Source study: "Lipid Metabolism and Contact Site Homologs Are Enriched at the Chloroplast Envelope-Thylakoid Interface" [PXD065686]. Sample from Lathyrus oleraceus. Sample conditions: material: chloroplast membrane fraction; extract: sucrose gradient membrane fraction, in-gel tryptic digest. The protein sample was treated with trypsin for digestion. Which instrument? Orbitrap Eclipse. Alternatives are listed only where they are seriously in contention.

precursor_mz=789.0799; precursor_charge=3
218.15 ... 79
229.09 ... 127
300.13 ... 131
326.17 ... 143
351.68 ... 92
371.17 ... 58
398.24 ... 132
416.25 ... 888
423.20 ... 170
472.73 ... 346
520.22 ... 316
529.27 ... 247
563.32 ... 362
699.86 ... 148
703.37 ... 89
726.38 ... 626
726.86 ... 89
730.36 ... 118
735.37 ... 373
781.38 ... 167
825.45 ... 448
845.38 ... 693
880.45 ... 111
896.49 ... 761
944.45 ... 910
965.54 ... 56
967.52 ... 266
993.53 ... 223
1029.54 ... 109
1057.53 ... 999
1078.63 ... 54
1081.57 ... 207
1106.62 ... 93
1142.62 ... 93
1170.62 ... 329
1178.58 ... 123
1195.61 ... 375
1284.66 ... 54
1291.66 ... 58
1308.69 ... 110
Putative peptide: RSEM[Oxidation]PLDVLINNAAVYFPTAK, 99%
Modifications: oxidation on M4 | Calculated monoisotopic mass: 2364.2148 Da | Bonds covered: 14 of 20
Fragment annotation:
- y2+, 218.15
- int. NN, 229.09
- b5-H2O++, 300.13
- int. PLD, 326.17
- int. NNAA, 371.17
- y4-H2O+, 398.24
- y4+, 416.25
- b7++, 423.20
- b8++, 472.73
- b4+, 520.22
- b9++, 529.27
- y5+, 563.32
- b12++, 699.86
- y6+, 726.38
- b13-NH3++, 726.86
- b6+, 730.36
- b13++, 735.37
- b7-CH4SO+, 781.38
- y7+, 825.45
- b7+, 845.38
- b8-CH4SO+, 880.45
- y8+, 896.49
- b8+, 944.45
- y9+, 967.52
- b9-CH4SO+, 993.53
- a9+, 1029.54
- b9+, 1057.53
- y10+, 1081.57
- b10-CH4SO+, 1106.62
- a10+, 1142.62
- b10+, 1170.62
- y11-NH3+, 1178.58
- y11+, 1195.61
- b11+, 1284.66
- y12-NH3+, 1291.66
- y12+, 1308.69